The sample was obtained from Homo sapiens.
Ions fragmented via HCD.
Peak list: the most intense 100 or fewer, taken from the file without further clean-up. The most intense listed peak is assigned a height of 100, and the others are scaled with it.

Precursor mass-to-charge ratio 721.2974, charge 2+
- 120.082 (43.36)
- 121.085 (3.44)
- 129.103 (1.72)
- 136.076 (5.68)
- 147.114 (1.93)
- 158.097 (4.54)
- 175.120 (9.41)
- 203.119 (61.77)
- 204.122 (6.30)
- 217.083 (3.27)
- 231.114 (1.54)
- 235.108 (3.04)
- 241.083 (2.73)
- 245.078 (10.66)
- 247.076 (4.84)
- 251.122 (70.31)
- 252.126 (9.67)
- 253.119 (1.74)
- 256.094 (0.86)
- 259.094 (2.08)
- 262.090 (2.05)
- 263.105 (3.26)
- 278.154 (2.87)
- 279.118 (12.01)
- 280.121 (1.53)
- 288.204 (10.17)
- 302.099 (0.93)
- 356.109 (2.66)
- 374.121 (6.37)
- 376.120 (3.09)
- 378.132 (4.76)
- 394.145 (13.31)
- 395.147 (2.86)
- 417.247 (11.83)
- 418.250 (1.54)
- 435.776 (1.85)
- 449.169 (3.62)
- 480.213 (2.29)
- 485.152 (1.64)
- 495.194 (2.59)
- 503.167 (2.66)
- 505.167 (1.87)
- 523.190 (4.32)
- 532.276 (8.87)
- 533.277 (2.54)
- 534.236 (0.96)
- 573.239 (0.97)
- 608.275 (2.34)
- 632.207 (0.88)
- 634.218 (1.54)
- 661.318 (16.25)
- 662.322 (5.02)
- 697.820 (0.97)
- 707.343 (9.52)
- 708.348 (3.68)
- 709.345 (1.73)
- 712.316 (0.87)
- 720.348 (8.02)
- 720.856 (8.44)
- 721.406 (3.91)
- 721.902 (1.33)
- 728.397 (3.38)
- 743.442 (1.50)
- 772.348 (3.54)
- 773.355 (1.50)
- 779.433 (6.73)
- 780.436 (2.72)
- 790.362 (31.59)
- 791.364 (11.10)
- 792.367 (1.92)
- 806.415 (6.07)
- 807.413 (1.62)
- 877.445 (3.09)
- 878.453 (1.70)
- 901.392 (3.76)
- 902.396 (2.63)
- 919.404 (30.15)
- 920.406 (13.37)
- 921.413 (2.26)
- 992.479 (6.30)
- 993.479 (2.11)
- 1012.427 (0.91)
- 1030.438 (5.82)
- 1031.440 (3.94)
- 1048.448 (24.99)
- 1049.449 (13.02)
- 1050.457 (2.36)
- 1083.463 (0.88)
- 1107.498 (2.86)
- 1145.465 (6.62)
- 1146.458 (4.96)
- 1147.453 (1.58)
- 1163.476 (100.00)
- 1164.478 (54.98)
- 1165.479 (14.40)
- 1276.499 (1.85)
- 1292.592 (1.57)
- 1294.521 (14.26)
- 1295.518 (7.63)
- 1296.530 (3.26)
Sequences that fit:
1) FMDEEEEDEIR - 99%
Modifications: none | Chemical formula: C59H88N14O26S | Precursor mass error: +6.1 ppm | Bond coverage: 10 of 10 | Source protein: Cdc42 effector protein 4 (CDC42EP4, Q9H3Q1) | Protein's organism: Homo sapiens | Measured neutral mass: 1440.580 Da | Order taken from the database: none
Annotation:
immonium F	120.08
immonium F+i	121.09
y1	175.12
int(DE-28)	217.08
int(EE-18)	241.08
int(DE)	245.08
int(MD)	247.08
a2	251.12
a2+i	252.13
int(EE)	259.09
b2	279.12
b2+i	280.12
y2	288.20
int(DEE-18)	356.11
int(DEE)	374.12
int(MDE)	376.12
b3	394.15
b3+i	395.15
y3	417.25
y3+i	418.25
a4	495.19
int(DEEE)	503.17
b4	523.19
y4	532.28
y4+i	533.28
y9-18(2+)	573.24
b5-18	634.22
y5	661.32
y5+i	662.32
y6-18	772.35
y6-18+i	773.36
y6	790.36
y6+i	791.36
y6+2i	792.37
y7-18	901.39
y7-18+i	902.40
y7	919.40
y7+i	920.41
y7+2i	921.41
y8-18	1030.44
y8-18+i	1031.44
y8	1048.45
y8+i	1049.45
y8+2i	1050.46
y9-18	1145.47
y9	1163.48
y9+i	1164.48
y9+2i	1165.48
y10-18	1276.50
y10	1294.52
y10+i	1295.52
y10+2i	1296.53